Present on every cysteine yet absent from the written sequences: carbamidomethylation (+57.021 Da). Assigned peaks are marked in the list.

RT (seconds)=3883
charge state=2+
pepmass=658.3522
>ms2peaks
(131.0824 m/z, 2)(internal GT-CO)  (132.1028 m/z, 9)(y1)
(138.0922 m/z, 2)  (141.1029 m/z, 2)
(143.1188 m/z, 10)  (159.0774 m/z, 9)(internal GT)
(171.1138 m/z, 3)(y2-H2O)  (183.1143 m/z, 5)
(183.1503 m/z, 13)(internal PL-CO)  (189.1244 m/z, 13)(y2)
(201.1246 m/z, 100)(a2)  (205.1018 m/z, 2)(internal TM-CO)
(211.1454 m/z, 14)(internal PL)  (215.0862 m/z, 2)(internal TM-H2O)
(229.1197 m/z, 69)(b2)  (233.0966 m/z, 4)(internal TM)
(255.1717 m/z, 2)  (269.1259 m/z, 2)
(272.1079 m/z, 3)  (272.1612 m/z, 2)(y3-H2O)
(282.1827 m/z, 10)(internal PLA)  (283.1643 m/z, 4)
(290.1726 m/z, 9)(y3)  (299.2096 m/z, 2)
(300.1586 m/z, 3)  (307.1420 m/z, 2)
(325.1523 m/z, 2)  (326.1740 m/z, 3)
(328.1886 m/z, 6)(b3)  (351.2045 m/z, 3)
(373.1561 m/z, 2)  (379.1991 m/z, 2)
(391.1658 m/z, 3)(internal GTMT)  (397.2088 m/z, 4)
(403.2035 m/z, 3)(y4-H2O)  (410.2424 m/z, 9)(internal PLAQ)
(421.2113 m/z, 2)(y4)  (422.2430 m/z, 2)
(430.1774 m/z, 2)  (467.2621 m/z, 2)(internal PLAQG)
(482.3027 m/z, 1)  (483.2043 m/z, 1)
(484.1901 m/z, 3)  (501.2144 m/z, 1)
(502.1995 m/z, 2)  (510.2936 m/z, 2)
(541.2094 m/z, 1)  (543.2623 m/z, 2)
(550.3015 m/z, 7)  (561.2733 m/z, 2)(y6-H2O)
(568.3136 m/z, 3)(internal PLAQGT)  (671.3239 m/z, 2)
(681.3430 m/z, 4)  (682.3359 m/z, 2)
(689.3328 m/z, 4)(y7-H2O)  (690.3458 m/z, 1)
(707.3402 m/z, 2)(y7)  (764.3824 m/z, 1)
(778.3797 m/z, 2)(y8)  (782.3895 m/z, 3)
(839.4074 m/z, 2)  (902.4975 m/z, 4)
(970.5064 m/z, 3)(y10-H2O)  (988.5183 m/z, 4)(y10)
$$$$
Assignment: DLVPLAQGTMTGL
Probability: 99%
Modifications: none
Calculated mass: 1314.6853 Da
Precursor error: +3.4 ppm
Neutral mass: 1314.690 Da
Residues the ladder does not order: D1-L2, P4-L5, Q7-T9

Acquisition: The sample under study is from Homo sapiens. The data were collected using HCD fragmentation.